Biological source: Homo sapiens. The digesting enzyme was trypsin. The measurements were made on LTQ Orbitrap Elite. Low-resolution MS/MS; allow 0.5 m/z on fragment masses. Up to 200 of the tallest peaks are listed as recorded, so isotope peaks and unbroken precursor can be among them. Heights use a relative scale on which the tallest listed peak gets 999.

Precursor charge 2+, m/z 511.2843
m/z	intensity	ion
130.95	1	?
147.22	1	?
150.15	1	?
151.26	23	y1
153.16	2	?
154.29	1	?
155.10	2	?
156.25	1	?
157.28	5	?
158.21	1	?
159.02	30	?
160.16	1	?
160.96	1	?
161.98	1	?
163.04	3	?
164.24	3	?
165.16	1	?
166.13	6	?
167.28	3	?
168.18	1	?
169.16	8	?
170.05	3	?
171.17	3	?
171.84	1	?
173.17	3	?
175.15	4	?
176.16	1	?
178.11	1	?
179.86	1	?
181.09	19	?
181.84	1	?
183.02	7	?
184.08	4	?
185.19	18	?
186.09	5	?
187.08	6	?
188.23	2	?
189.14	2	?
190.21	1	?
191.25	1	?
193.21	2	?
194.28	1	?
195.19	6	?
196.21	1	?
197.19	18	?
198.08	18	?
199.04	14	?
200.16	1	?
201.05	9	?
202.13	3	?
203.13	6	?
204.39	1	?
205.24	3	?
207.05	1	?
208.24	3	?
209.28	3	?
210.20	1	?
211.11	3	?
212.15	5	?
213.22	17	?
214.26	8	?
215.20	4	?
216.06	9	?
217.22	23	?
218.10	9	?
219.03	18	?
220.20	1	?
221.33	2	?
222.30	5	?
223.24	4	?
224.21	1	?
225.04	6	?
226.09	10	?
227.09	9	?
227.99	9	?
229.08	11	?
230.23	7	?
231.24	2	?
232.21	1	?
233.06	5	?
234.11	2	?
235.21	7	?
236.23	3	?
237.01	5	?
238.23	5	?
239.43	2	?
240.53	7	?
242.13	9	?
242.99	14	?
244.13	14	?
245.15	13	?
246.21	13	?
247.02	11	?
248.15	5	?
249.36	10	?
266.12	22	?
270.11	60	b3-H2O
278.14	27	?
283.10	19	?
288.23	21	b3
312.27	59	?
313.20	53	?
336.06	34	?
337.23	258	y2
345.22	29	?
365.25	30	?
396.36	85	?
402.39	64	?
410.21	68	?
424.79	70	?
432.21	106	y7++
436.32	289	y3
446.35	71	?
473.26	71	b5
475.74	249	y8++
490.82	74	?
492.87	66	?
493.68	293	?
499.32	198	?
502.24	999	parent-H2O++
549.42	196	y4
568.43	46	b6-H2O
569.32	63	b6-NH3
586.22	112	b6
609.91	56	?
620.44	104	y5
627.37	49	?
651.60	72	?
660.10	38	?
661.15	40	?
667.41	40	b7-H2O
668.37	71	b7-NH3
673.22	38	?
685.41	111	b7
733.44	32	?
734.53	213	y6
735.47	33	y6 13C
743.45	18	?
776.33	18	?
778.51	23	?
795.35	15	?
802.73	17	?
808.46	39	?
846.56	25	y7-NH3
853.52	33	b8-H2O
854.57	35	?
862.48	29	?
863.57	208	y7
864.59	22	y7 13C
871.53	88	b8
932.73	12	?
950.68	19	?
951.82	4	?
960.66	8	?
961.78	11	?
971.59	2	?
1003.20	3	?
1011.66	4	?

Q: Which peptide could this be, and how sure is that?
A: ASENAIVWK(+4) - high